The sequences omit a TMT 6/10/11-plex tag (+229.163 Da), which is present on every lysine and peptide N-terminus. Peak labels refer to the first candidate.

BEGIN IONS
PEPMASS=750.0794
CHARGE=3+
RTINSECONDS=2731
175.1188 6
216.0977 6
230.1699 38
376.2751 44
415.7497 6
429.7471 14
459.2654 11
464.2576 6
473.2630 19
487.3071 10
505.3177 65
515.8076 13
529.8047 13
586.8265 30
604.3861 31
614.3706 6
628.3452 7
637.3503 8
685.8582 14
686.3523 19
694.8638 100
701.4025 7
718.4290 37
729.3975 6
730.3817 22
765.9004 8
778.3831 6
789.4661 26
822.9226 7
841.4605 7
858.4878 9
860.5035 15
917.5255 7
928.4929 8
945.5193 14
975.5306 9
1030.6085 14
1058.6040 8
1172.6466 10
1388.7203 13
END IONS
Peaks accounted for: 376.2751 -> y1 +K | 505.3177 -> y2 +E | 604.3861 -> y3 +V | 718.4290 -> y4 +N | 789.4661 -> y5 +A | 860.5035 -> y6 +A | 975.5306 -> y7 +D | 858.4878 -> b5 | 429.7471 -> b5(2+) | 945.5193 -> b6 +S | 473.2630 -> b6(2+) | 1058.6040 -> b7 +L | 529.8047 -> b7(2+) | 1172.6466 -> b8 +N | 586.8265 -> b8(2+) | 637.3503 -> b9(2+) +T | 1388.7203 -> b10 +D | 694.8638 -> b10(2+) | 730.3817 -> b11(2+) +A | 765.9004 -> b12(2+) +A | 822.9226 -> b13(2+) +N | 487.3071 -> y2-18 | 701.4025 -> y4-17 | 841.4605 -> b5-17 | 928.4929 -> b6-17 | 464.2576 -> b6-18(2+) | 628.3452 -> b9-18(2+) | 685.8582 -> b10-18(2+) | 686.3523 -> b10-17(2+) | 917.5255 -> a6 | 1030.6085 -> a7 | 216.0977 -> int NT | 230.1699 -> tag ion
Best candidate: RLTEESLNTDAANVEK
Conf.: confident
Next best: none found
Chemical formula: C89[13C]8H164N24[15N]2O34
Monoisotopic mass: 2247.2112 Da
Mass error: +2.3 ppm
Organism: Drosophila melanogaster
Neutral mass: 2247.216 Da
Residues the ladder does not order: R1-E5

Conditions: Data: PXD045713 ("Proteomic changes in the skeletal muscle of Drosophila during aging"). organism=Drosophila melanogaster. Experimental condition: run type: fraction series; strain: w1118; material: thorax (skeletal muscle), male; mixed conditions: age 1 week and 8 weeks; fraction: 8. Peptides were produced with trypsin as the protease. Run on Orbitrap Fusion, fragmented with HCD.